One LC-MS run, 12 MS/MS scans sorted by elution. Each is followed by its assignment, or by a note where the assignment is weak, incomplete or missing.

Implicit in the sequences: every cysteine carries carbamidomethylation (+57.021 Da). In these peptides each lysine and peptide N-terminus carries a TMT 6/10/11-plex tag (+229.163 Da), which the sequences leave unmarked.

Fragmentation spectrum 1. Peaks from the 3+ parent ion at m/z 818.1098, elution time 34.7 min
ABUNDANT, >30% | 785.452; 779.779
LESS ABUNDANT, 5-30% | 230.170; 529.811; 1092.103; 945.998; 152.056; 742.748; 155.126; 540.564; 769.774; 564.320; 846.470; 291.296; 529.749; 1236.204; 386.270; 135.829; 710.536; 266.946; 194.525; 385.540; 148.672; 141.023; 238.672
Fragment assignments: none made
Candidate sequences: unidentified
Observed mass: 2451.308 Da

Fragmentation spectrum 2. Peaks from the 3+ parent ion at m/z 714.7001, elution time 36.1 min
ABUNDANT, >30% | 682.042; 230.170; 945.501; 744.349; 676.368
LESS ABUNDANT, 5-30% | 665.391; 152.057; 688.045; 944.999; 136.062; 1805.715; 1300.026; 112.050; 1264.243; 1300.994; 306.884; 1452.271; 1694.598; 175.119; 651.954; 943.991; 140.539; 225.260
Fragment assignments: none made
Candidate sequences: unknown
Observed mass: 2141.078 Da

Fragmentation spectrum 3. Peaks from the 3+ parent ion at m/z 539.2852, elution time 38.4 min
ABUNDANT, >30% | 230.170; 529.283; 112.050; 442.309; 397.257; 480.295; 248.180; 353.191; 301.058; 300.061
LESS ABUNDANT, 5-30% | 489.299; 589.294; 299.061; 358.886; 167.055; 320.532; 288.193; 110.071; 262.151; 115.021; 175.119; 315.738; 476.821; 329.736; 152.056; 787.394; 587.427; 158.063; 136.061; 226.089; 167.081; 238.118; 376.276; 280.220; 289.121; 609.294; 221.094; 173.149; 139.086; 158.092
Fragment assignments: 175.119 y1 | 262.151 y2 | 587.427 b1 | 329.736 b2^2 | 158.092 y1-NH3 | 230.170 tag ion
Candidate sequences:
- KACQVT(ph)QSR, probability 40%
- KACQVTQS(ph)R, probability 5%
Positional isomers that this scan does not fully resolve.
Observed mass: 1614.834 Da

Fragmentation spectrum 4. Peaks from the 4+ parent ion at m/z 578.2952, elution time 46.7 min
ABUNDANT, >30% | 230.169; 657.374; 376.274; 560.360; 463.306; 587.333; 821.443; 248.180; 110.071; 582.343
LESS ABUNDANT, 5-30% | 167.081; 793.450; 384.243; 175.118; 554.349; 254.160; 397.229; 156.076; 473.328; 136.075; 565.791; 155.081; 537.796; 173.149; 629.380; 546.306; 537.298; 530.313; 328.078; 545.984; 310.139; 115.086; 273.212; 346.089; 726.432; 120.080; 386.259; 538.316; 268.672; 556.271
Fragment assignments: none made
Candidate sequences: not identified
Observed mass: 2309.152 Da

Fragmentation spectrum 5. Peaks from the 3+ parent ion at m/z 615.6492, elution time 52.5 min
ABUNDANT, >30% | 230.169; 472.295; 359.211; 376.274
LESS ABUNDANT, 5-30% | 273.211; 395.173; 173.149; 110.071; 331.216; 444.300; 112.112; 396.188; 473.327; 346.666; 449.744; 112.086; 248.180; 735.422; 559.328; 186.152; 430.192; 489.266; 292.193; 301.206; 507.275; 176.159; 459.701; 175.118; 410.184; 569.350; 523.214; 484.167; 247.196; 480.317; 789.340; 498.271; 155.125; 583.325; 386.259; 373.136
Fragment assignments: none made
Candidate sequences: unidentified
Observed mass: 1843.926 Da

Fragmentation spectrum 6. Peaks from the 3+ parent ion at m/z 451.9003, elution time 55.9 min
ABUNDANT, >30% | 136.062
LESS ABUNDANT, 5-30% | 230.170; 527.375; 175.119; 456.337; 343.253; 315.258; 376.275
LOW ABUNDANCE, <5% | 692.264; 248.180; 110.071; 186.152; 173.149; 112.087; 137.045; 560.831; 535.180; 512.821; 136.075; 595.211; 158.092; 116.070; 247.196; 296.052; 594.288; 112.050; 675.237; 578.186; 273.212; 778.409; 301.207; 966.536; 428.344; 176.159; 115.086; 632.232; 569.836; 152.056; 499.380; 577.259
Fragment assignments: none made
Candidate sequences: unknown
Observed mass: 1352.679 Da

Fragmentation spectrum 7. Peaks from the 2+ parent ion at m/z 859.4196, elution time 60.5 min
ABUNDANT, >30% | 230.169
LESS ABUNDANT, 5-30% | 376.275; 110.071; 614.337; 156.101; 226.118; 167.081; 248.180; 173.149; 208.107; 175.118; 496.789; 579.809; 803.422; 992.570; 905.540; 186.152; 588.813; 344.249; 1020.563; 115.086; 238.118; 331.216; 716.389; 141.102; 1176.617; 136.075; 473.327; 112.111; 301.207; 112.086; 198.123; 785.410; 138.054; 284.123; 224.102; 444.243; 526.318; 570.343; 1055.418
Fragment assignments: none made
Candidate sequences: unidentified
Observed mass: 1716.825 Da

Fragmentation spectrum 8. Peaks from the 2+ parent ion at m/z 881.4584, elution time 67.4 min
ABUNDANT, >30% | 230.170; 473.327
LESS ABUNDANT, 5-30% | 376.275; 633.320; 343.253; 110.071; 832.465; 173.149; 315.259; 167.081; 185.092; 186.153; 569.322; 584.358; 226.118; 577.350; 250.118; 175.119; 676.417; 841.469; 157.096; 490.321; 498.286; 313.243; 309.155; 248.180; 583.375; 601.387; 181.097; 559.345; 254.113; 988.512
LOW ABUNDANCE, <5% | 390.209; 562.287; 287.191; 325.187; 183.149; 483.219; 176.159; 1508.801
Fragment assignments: none made
Candidate sequences: no peptide assigned
Observed mass: 1760.902 Da

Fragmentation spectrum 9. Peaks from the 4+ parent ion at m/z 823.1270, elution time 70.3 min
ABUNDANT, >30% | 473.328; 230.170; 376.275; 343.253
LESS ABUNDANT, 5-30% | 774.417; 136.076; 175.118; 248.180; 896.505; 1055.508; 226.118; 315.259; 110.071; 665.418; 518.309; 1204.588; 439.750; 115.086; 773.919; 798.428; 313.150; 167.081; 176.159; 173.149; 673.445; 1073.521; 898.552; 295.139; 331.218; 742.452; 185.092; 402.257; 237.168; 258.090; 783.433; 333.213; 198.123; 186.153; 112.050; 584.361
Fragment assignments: none made
Candidate sequences: no confident match
Observed mass: 3288.479 Da

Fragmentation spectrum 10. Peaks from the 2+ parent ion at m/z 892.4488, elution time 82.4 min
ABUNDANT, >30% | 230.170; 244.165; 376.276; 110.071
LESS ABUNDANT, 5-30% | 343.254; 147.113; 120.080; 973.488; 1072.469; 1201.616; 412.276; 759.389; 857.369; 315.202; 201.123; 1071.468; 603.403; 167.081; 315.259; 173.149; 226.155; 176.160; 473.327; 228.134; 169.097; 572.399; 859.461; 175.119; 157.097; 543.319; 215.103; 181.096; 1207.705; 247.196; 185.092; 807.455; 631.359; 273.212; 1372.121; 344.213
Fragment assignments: none made
Candidate sequences: no reliable match
Observed mass: 1782.883 Da

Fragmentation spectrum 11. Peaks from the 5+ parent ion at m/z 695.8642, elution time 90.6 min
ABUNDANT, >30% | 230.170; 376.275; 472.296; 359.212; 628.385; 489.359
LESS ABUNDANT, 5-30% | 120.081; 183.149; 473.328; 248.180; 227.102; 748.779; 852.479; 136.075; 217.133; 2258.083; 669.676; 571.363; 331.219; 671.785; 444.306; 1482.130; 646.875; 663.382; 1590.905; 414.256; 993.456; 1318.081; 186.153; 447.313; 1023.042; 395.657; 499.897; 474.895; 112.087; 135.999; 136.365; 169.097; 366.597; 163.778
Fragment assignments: none made
Candidate sequences: no reliable match
Observed mass: 3474.285 Da

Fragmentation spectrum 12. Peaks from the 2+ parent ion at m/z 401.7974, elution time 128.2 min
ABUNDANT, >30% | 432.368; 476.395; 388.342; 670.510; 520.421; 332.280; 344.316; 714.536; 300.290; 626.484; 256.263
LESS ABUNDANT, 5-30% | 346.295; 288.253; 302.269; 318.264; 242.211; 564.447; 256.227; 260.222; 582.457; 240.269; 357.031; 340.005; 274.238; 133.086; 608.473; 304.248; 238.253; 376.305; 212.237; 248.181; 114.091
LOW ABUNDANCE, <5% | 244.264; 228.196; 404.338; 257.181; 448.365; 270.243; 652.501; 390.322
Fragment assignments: none made
Candidate sequences: no confident match
Observed mass: 801.580 Da

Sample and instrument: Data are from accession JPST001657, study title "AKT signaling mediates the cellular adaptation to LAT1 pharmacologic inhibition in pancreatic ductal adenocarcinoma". Material from Homo sapiens was analysed. Digestion: trypsin. Which instrument? Q Exactive.